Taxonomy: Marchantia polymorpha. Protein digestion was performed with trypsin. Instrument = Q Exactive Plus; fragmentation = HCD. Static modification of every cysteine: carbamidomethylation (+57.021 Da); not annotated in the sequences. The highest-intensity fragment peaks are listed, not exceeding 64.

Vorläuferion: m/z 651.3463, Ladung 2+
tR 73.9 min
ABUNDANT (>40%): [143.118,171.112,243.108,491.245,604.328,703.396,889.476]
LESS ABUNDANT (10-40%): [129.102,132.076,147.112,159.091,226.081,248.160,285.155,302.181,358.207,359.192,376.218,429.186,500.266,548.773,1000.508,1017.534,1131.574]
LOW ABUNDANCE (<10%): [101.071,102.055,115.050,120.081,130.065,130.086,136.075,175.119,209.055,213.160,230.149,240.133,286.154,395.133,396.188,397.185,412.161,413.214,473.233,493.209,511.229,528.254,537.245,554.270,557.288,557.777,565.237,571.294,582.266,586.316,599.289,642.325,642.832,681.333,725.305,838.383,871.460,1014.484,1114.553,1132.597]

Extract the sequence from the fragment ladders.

The precursor is at m/z 651.3463, its charge is 2+, and its neutral mass is 1300.678 Da.

y series, C-terminal end first, starting from the mass of water plus a proton (19.018):
y1 147.112: +128.094 = K
y2 248.160: +101.048 = T
y3 376.218: +128.058 = Q
y4 491.245: +115.027 = D
y5 604.328: +113.083 = L/I
y6 703.396: +99.068 = V
y7 889.476: +186.080 = W
y8 1017.534: +128.058 = Q
y9 1131.574: +114.040 = N
From the last y ion up to MH+: 170.11 = maybe A + V, or G + L/I; order not shown

b series, read from the N-terminus, starting from a proton (1.007):
b2 171.112: +170.105 = maybe A + V, or G + L/I; order not shown
b3 285.155: +114.043 = N
b4 413.214: +128.059 = Q
b5 599.289: +186.075 = W

Reading, N- to C-terminus: [170.105]NQWVLDQTK (unresolved stretches are given as masses). Leu and Ile weigh the same, so both are written L.

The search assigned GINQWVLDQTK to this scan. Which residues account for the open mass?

170.105: GI, 170.106 by calculation
Its calculated mass is 1300.678 Da, and the precursor gives 1300.678.

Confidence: 99%
Fragment annotation:
101.071 → imm(Q)
129.102 → y1-H2O
130.086 → y1-NH3
143.118 → a2
147.112 → y1
159.091 → imm(W)
171.112 → b2
213.160 → internal VL
230.149 → y2-H2O
243.108 → internal NQ
248.160 → y2
285.155 → b3
286.154 → internal WV
358.207 → y3-H2O
359.192 → y3-NH3
376.218 → y3
396.188 → b4-NH3
413.214 → b4
429.186 → internal NQW
473.233 → y4-H2O
491.245 → y4
500.266 → y8-H2O(2+)
528.254 → internal NQWV
557.288 → y9-H2O(2+)
557.777 → y9-NH3(2+)
571.294 → a5
582.266 → b5-NH3
586.316 → y5-H2O
599.289 → b5
604.328 → y5
642.832 → parent-NH3(2+)
681.333 → b6-NH3
703.396 → y6
871.460 → y7-H2O
889.476 → y7
1000.508 → y8-NH3
1017.534 → y8
1114.553 → y9-NH3
1131.574 → y9